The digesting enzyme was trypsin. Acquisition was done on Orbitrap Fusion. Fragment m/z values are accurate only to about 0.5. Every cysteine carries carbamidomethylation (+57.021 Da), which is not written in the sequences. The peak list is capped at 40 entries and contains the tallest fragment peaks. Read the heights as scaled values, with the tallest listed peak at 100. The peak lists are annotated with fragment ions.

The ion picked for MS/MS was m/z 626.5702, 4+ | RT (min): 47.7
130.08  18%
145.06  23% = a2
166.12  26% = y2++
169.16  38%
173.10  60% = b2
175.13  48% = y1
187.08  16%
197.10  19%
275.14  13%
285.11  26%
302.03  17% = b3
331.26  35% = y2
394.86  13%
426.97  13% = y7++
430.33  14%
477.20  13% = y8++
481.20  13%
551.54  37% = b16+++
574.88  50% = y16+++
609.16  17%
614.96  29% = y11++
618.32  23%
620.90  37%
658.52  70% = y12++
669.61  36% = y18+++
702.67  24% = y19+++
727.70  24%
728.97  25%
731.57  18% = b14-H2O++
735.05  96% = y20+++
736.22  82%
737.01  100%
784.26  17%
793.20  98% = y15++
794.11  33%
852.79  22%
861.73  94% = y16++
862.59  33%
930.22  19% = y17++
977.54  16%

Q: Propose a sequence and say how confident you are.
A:
- DGEPVFHHLGVSGFATHAVVDRR (99%)